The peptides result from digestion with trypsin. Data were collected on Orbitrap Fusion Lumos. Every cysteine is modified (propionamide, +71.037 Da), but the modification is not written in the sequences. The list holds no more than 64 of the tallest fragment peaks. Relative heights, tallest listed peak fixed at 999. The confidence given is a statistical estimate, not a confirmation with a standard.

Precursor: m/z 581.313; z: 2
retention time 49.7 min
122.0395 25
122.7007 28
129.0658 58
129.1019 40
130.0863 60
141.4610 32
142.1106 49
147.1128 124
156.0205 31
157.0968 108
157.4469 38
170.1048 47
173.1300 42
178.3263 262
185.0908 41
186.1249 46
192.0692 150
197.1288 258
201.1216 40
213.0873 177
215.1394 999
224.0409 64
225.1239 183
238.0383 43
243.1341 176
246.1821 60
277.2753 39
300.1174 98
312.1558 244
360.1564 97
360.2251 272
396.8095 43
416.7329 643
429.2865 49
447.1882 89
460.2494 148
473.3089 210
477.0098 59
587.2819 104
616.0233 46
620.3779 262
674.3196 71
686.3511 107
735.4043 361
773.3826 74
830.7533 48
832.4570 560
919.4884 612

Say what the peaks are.
y1-H2O = 129.1019, y1-NH3 = 130.0863, y1 = 147.1128, internal SP-CO = 157.0968, internal IS-CO = 173.1300, internal SP = 185.0908, internal IS = 201.1216, internal PD = 213.0873, a2 = 215.1394, b2-H2O = 225.1239, b2 = 243.1341, y2 = 246.1821, internal SPD = 300.1174, b3-H2O = 312.1558, internal PDF = 360.1564, y3 = 360.2251, y7++ = 416.7329, internal SPDF = 447.1882, y8++ = 460.2494, y4 = 473.3089, internal PDFIN = 587.2819, y5 = 620.3779, internal PDFINV = 686.3511, y6 = 735.4043, y7 = 832.4570, y8 = 919.4884

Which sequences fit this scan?
EISPDFINVK
Confidence: very strong